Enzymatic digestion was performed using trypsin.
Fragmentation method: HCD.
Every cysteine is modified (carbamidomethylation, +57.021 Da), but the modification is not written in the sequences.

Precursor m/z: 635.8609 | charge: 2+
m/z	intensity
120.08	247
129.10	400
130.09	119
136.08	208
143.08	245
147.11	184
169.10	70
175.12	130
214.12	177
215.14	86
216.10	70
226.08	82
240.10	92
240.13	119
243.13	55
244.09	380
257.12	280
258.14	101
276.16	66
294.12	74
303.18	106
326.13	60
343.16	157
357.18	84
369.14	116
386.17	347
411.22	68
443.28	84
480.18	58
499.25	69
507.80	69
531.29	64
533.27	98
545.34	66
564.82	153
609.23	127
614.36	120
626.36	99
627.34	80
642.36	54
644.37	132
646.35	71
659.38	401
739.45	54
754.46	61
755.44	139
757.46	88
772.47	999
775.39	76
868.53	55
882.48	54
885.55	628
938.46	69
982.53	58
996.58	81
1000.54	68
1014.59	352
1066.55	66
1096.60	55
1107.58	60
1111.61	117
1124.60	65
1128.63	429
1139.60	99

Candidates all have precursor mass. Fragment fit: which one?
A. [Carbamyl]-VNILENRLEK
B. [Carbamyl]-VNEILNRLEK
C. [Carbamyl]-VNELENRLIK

B, that is, [Carbamyl]-VNEILNRLEK. Matched b and y ions stand at 12 for A, 17 for B and 13 for C.

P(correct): 99%
Identified fragments: {"y1-H2O": 129.10, "y1-NH3": 130.09, "b1": 143.08, "y1": 147.11, "int. EI-CO": 215.14, "int. NE-CO": 216.10, "int. NE-H2O": 226.08, "b2-NH3": 240.10, "int. EI": 243.13, "int. NE": 244.09, "b2": 257.12, "y2-H2O": 258.14, "y2": 276.16, "int. NEI": 357.18, "b3-NH3": 369.14, "b3": 386.17, "y7 2+": 443.28, "b4": 499.25, "y8 2+": 507.80, "y4": 545.34, "y9 2+": 564.82, "prec-NH3 2+": 627.34, "y5-NH3": 642.36, "y5": 659.38, "y6-H2O": 754.46, "y6-NH3": 755.44, "y6": 772.47, "y7-NH3": 868.53, "b7": 882.48, "y7": 885.55, "y8-H2O": 996.58, "y8": 1014.59, "a9": 1096.60, "b9-NH3": 1107.58, "y9-NH3": 1111.61, "b9": 1124.60, "y9": 1128.63}